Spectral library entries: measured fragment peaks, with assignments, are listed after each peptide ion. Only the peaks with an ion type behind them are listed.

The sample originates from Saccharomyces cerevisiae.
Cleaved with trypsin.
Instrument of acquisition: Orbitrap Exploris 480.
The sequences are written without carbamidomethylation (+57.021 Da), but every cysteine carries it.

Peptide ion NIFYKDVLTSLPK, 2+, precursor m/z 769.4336
120.081 ... 35 [imm F]
129.102 ... 37 [y(1)-H2O]
130.087 ... 10 [y(1)-NH3]
136.076 ... 14 [imm Y]
147.113 ... 36 [y(1)]
173.129 ... 10 [internal SL-CO]
197.130 ... 10 [internal LT-H2O]
200.139 ... 100 [a(2)]
201.124 ... 18 [internal SL]
215.141 ... 16 [internal LT]
226.155 ... 24 [y(2)-H2O]
228.134 ... 64 [b(2)]
244.165 ... 89 [y(2)]
375.205 ... 24 [b(3)]
444.281 ... 10 [y(4)]
500.803 ... 10 [y(9)²⁺]
545.320 ... 14 [y(5)]
655.872 ... 35 [y(11)²⁺]
1000.599 ... 31 [y(9)]
1163.661 ... 41 [y(10)]
1276.709 ... 15 [b(11)-H2O]
1310.730 ... 46 [y(11)]
Conf.: near certain, 99%